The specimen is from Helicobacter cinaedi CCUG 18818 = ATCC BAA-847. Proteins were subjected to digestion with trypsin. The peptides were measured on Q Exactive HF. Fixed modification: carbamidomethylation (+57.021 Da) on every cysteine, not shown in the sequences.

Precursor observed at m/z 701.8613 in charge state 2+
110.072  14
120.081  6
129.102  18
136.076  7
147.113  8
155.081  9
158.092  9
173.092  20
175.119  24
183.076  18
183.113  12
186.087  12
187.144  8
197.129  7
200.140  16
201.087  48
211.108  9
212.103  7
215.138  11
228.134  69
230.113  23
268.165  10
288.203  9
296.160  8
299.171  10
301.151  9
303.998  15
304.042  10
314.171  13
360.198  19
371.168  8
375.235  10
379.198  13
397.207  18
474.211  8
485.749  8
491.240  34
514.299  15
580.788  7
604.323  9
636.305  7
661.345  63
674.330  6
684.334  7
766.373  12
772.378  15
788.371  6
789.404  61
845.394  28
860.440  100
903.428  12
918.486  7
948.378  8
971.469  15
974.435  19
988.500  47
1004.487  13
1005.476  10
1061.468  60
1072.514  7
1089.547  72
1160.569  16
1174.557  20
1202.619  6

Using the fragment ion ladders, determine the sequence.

The precursor ion at m/z 701.8613 carries charge 2+, so its neutral mass is 1401.708 Da.

y series from the C-terminal end, starting value H2O + H+ (19.018):
y1 175.119: +156.101 = R
y3 360.198: +185.079 = a mass that would fit A + N, or G + Q
y4 491.240: +131.042 = M
y5 604.323: +113.083 = L/I
y6 661.345: +57.022 = G
y7 789.404: +128.059 = Q
y8 860.440: +71.036 = A
y9 988.500: +128.060 = Q
y10 1089.547: +101.047 = T
Subtracting the last y ion from MH+: 313.17 = unidentified residues

For the b series, read from the N-terminus and start from a proton (1.007):
b2 201.087: +200.080 = a mass that would fit A + E
b3 314.171: +113.084 = L/I

Result: (200.080 Da)LTQAQGLM(185.079 Da)R, incomplete where a mass is shown. Mass does not tell L from I, so L stands for either.

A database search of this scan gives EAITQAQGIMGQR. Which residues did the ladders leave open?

The gap of 200.080 is EA, calculated 200.080.
The gap of 185.079 is GQ, calculated 185.080.
Whole peptide: calculated 1401.703 Da, measured 1401.708.

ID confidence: 99%
Peak assignments: 158.092 = y1-NH3, 173.092 = a2, 175.119 = y1, 183.076 = b2-H2O, 186.087 = int. QG, 187.144 = int. IT-CO, 197.129 = int. IT-H2O, 201.087 = b2, 212.103 = int. TQ-H2O, 215.138 = int. IT, 230.113 = int. TQ, 296.160 = b3-H2O, 299.171 = int. QGI, 301.151 = int. TQA, 314.171 = b3, 360.198 = y3, 397.207 = b4-H2O, 474.211 = y4-NH3, 491.240 = y4, 604.323 = y5, 661.345 = y6, 772.378 = y7-NH3, 789.404 = y7, 860.440 = y8, 971.469 = y9-NH3, 988.500 = y9, 1072.514 = y10-NH3, 1089.547 = y10